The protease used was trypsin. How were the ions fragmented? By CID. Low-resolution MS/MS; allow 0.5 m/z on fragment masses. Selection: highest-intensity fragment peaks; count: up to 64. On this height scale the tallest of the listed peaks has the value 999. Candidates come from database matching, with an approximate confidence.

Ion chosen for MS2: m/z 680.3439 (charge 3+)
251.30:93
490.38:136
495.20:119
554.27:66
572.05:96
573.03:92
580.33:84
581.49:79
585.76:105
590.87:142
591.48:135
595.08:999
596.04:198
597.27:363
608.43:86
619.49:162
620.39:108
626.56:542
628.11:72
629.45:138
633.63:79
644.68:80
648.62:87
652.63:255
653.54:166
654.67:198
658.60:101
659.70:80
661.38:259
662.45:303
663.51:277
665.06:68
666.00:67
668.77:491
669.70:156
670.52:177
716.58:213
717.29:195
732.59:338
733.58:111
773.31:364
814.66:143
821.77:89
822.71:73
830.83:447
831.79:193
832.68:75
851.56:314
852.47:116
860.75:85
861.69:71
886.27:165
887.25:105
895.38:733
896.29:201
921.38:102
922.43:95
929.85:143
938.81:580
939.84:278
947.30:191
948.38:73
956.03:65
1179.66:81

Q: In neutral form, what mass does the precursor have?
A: The calculation (m/z − 1.00728) × 3 returns 2038.010 Da.

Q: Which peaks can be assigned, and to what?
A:
- 490.38: y4
- 619.49: y5 +E
- 732.59: y6 +L
- 860.75: y7 +K
- 595.08: y10^2 +AQE
- 652.63: y11^2 +D
- 716.58: y12^2 +K
- 773.31: y13^2 +L
- 830.83: y14^2 +D
- 554.27: y14^3
- 895.38: y15^2 +E
- 597.27: y15^3
- 938.81: y16^2 +S
- 251.30: b2 +YS
- 495.20: b4 +ED
- 608.43: b5 +L
- 851.56: b7 +KD
- 1179.66: b10 +AQE
- 654.67: b11^2 +K
- 947.30: b16^2
- 733.58: y6 M+1
- 852.47: b7 M+1

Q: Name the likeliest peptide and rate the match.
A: YSEDLKDAQEKLELTEK
Confidence in the match: 99%
Close rivals: none

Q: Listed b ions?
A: b2, b4, b5, b7, b10, b11 and b16.

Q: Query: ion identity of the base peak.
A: The ion y10^2 accounts for m/z 595.08: the last 10 residues (AQEKLELTEK), charge 2+.